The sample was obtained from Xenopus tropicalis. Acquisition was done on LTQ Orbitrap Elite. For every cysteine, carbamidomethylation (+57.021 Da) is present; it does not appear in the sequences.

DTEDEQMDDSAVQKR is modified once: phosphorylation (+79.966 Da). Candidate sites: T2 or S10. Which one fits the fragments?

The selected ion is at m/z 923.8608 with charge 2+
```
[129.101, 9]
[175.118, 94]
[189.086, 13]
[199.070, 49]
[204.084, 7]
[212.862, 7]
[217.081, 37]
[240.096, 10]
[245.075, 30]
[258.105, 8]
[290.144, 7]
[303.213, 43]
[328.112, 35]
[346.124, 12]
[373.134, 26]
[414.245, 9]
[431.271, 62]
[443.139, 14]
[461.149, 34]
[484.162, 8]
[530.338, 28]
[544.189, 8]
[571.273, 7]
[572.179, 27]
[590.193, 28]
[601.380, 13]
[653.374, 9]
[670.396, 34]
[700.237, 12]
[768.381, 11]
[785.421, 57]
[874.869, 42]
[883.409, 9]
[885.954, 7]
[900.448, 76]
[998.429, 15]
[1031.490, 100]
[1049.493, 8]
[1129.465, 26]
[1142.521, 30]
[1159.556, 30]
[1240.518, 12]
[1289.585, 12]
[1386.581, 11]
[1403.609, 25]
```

Looking at b(2) at 217.081, b(4) at 461.149 and b(5) at 590.193, the match is with S10, not with T2. So it is S10: DTEDEQMDDS[+79.9663]AVQKR.

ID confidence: almost certain
Peak assignments: y(9)-H3PO4 (1031.49), y(1) (175.12), y(8)-H3PO4 (900.45), y(3) (431.27), y(7)-H3PO4 (785.42), b(2)-H2O (199.07), y(2) (303.21), precursor-H3PO4++ (874.87), b(2) (217.08), b(3)-H2O (328.11), b(4) (461.15), y(6)-H3PO4 (670.40), int. ED (245.08), y(10)-H3PO4 (1159.56), b(5) (590.19), y(4) (530.34), b(5)-H2O (572.18), y(9) (1129.47), int. DEQ (373.13), y(12)-H3PO4 (1403.61), y(8) (998.43), b(4)-H2O (443.14), a(2) (189.09), y(5) (601.38), b(3) (346.12), b(6)-H2O (700.24), y(11) (1386.58), y(6) (768.38), int. EQ-H2O (240.10), y(7) (883.41), y(3)-NH3 (414.25), int. EQ (258.11)